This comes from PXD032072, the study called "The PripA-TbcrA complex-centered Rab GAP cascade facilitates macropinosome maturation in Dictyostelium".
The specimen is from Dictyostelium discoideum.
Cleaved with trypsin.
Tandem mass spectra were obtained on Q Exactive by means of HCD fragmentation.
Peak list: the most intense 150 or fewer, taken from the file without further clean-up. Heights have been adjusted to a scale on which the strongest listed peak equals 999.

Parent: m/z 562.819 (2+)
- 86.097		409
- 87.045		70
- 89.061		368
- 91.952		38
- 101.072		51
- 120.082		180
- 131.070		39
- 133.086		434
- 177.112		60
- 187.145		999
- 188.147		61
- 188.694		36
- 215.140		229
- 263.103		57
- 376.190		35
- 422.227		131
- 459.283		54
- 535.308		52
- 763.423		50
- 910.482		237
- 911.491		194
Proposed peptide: TLFDLLSSTK [very likely]
Calculated monoisotopic mass: 1123.6125 Da; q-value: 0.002
Annotated peaks:
mz,ion
86.097,imm(L/I)
120.082,imm(F)
187.145,a2
188.147,a2 isotope
215.140,b2
263.103,internal FD
376.190,internal LFD
422.227,y4
535.308,y5
763.423,y7
910.482,y8
911.491,y8 isotope